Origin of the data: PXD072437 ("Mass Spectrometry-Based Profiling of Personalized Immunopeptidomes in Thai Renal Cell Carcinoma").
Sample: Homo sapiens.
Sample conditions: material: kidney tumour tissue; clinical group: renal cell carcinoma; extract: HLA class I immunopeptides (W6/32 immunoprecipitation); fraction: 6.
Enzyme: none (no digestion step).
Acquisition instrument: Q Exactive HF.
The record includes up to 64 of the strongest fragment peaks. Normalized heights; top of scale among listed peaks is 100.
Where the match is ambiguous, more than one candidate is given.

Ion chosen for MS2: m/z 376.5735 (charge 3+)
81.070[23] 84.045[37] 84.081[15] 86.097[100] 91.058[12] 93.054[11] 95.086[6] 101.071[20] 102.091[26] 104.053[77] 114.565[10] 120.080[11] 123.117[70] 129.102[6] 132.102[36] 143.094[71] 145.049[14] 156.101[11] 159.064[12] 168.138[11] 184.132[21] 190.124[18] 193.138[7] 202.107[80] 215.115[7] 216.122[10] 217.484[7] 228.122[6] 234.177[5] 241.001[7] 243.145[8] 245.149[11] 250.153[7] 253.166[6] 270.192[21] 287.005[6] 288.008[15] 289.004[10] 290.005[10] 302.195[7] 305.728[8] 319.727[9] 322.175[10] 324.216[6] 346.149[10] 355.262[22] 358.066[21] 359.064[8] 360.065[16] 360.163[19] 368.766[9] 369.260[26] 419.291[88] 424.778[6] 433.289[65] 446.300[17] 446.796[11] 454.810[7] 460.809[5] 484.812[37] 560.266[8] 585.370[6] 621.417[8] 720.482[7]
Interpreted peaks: Imm-Q-NH3 84.05, Imm-L/I 86.10, Imm-Q 101.07, Imm-M 104.05, y1 132.10, b2-NH3 253.17, b2 270.19, b5²⁺ 319.73, b6²⁺ 369.26, b7-NH3²⁺ 424.78, b7²⁺ 433.29, b5-NH3 621.42, b6-NH3 720.48
What it could be:
1) IRIRVVQML | near certain
Mods: none | Mass error: -1.9 ppm | Explained intensity: 33% | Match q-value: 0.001 | Precursor neutral mass: 1126.699 Da | Order taken from the database: I1-R2, I3-V5